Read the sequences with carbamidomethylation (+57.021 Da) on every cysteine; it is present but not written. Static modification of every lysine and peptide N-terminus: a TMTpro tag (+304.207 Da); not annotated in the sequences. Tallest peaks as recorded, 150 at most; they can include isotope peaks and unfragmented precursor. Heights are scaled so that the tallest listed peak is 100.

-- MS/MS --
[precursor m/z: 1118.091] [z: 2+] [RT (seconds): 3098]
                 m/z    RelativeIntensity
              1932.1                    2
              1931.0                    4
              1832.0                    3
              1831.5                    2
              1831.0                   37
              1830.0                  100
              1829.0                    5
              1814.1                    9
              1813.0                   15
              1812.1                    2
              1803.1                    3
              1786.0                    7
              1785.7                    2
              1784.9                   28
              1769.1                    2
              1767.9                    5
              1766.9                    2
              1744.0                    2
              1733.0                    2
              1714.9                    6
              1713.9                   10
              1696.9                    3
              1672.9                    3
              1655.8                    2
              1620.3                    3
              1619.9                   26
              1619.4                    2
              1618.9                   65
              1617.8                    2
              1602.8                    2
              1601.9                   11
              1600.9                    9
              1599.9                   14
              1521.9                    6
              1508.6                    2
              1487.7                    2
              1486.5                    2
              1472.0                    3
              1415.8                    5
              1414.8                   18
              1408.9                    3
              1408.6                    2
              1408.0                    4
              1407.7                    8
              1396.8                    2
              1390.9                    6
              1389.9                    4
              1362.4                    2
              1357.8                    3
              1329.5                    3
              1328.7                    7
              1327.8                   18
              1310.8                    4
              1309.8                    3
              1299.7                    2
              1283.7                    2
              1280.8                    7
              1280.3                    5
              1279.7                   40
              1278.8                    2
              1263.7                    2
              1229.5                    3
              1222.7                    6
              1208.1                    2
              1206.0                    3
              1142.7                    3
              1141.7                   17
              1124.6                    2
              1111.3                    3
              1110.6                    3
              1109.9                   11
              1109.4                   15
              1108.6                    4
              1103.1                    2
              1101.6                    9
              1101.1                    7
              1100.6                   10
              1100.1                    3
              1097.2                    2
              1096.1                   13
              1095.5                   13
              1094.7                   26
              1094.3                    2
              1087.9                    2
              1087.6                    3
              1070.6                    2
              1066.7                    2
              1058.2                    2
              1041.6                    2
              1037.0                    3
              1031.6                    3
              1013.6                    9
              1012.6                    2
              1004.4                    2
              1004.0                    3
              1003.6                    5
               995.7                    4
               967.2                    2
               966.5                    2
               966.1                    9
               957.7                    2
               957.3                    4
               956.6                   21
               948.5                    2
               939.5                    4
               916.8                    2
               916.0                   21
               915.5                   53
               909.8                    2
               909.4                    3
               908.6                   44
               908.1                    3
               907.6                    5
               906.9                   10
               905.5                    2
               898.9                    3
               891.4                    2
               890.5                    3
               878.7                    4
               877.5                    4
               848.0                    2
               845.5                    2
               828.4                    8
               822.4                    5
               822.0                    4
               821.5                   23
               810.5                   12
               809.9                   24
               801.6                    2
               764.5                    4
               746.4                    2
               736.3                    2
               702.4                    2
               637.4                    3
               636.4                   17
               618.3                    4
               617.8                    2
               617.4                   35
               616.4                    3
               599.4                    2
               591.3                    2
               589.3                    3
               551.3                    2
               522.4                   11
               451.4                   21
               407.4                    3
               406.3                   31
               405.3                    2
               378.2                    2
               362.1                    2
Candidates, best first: {"TPNPNQGQWSGQNAK": "almost certain"}
Modifications: only the fixed ones; Calculated monoisotopic mass: 2234.1689 Da; Intensity explained: 70%; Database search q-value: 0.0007; Termini: one end was not made by the enzyme; Order taken from the database: P2-N3
Identified fragments:
1830.0	y14
1618.9	y12
915.5	y14(2+)
908.6	y6
1279.7	y9
1831.0	y14 iso1
617.4	b3
406.3	b1
1784.9	b14
1094.7	y7
809.9	y12(2+)
821.5	y5
956.6	b6
451.4	y1
1327.8	b9
1414.8	b10
636.4	y3
1141.7	b8
1109.4	prec-H2O(2+)
1813.0	y14-NH3
1599.9	b12
1095.5	y7 iso1
810.5	b5-H2O
1601.9	y12-NH3
522.4	y2
1109.9	prec-NH3(2+)
1713.9	b13
1814.1	y14-NH3 iso1
1013.6	b7
1407.7	y10
1328.7	b9 iso1
1521.9	y11
1222.7	y8
1390.9	y10-NH3
1767.9	b14-NH3
1415.8	b10 iso1
1389.9	y10-H2O
764.5	y4
995.7	b7-H2O
939.5	b6-NH3
637.4	y3 iso1
1142.7	b8 iso1
407.4	b1 iso1
1309.8	b9-H2O
890.5	y6-H2O
909.4	y6 iso1
1696.9	b13-NH3
1766.9	b14-H2O
1299.7	a9
1602.8	y12-NH3 iso1
1769.1	b14-NH3 iso1
891.4	y6-H2O iso1

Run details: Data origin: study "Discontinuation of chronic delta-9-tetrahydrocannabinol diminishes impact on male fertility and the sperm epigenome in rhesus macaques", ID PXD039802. Source organism: Macaca mulatta. Experimental condition: run type: fraction series; material: seminal fluid; mixed conditions: pre-THC, moderate THC, heavy THC and post-discontinuation samples plus pooled reference. Protein digestion was performed with trypsin. Mass spectrometer used: Orbitrap Fusion. Fragment masses are of low resolution, good to about 0.5 m/z.